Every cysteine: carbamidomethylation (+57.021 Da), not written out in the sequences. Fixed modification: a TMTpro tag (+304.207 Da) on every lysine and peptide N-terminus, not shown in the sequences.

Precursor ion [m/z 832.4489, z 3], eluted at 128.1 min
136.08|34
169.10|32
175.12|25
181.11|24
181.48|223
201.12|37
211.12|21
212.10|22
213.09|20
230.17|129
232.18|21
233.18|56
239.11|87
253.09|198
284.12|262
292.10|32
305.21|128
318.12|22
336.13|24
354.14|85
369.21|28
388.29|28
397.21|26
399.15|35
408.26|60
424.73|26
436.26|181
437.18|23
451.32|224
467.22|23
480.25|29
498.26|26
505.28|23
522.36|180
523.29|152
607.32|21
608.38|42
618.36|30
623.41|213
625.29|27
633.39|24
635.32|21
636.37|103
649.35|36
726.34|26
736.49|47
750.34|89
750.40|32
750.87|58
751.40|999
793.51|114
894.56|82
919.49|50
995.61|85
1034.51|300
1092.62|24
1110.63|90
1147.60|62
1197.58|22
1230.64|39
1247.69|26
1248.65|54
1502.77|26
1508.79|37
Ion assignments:
| m/z | ion |
|---|---|
| 451.32 | y1+ +K |
| 522.36 | y2+ +A |
| 623.41 | y3+ +T |
| 736.49 | y4+ +L |
| 793.51 | y5+ +G |
| 894.56 | y6+ +T |
| 995.61 | y7+ +T |
| 1110.63 | y8+ +D |
| 1247.69 | y9+ +H |
| 436.26 | b1+ +M |
| 523.29 | b2+ +S |
| 636.37 | b3+ +L |
| 751.40 | b4+ +D |
| 919.49 | b6+ +PA |
| 1034.51 | b7+ +D |
| 1147.60 | b8+ +L |
| 1248.65 | b9+ +T |
| 750.87 | b11++ +HD |
| 1092.62 | y8-H2O+ |
| 505.28 | b2-H2O+ |
| 618.36 | b3-H2O+ |
| 1230.64 | b9-H2O+ |
| 408.26 | a1+ |
| 608.38 | a3+ |
| 169.10 | internal-PA |
| 201.12 | internal-SL |
| 211.12 | internal-TH-CO |
| 213.09 | internal-DP |
| 239.11 | internal-TH |
| 253.09 | internal-HD |
| 284.12 | internal-DPA |
| 336.13 | internal-THD-H2O |
| 354.14 | internal-THD |
| 397.21 | internal-LDPA |
| 399.15 | internal-DPAD |
| 467.22 | internal-DLTH |
| 498.26 | internal-PADLT |
| 635.32 | internal-PADLTH |
| 305.21 | tag ion |
Candidates, best first:
1. MSLDPADLTHDTTGLTAK [almost certain]
PTMs: only the fixed ones
Calculated monoisotopic mass: 2494.3234 Da
Mass error: +0.6 ppm
Order not shown by the fragments: P5-A6

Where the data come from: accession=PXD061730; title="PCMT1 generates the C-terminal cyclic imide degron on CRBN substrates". Species in the dataset: Homo sapiens and Mus musculus. The sample: run type: fraction series; material: hippocampus; tmt channels: wild type and Crbn knockout mice (4 each); fraction: 10. Digested with trypsin. Data were collected with HCD fragmentation on Orbitrap Eclipse.